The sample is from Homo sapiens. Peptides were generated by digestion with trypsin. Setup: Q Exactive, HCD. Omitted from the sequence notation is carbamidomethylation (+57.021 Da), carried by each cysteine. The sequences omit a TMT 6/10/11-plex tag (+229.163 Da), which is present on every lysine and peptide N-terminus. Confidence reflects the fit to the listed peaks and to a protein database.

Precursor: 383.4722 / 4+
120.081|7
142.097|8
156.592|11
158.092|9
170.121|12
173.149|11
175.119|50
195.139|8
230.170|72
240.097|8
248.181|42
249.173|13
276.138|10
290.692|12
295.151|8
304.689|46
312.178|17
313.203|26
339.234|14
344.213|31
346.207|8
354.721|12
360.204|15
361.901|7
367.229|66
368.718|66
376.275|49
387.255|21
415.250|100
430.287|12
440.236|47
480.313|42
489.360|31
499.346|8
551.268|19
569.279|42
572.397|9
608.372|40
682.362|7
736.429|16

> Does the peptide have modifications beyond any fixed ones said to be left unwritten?
No, there is none to report.

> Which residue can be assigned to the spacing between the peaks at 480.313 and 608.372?
The match is glutamine (Q): gap 128.059, residue mass 128.059.

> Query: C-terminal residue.
That is arginine (R).

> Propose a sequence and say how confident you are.
  HLQQLIEGAHR (99%)

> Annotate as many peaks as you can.
156.592 is y2++ | 158.092 is y1-NH3 | 175.119 is y1 | 230.170 is cleaved tag | 276.138 is y5-H2O++ | 295.151 is y2-NH3 | 304.689 is b3++ | 312.178 is y2 | 339.234 is a1 | 360.204 is b4-NH3++ | 367.229 is b1 | 368.718 is b4++ | 440.236 is y4 | 480.313 is b2 | 551.268 is y5-H2O | 569.279 is y5 | 608.372 is b3 | 682.362 is y6 | 736.429 is b4

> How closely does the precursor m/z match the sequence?
That is an error of -2.1 ppm, since the calculated m/z is 383.4730.

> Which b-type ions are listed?
b1, b2, b3 and b4.

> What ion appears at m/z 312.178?
m/z 312.178: y2, the last 2 residues (HR), charge 1+.